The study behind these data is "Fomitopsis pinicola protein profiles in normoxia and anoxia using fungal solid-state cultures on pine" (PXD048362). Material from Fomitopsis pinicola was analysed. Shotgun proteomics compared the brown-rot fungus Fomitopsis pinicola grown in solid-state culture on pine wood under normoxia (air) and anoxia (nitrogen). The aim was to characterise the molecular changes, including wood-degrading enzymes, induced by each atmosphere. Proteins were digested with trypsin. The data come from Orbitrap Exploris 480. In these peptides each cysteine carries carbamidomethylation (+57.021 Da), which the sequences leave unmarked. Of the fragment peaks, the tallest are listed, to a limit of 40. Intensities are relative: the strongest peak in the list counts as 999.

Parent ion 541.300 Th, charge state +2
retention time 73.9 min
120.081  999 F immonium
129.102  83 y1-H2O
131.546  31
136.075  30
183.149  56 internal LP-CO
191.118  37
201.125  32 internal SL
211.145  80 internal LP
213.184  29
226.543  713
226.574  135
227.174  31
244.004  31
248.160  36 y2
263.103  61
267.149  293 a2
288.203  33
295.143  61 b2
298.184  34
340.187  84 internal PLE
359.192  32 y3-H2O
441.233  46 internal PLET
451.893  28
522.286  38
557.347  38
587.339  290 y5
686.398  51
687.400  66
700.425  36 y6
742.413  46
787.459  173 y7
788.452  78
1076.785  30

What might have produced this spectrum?
#1 FFSLPLETK | very high, 99%

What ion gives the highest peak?
The peak at m/z 120.081 is assigned to F immonium, which represents the immonium ion of phenylalanine.

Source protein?
Fe2OG dioxygenase domain-containing protein (FOMPIDRAFT_1170056, S8DS29, Fomitopsis schrenkii), residues 76 to 84.

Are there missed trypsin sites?
Zero.

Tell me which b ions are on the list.
b2.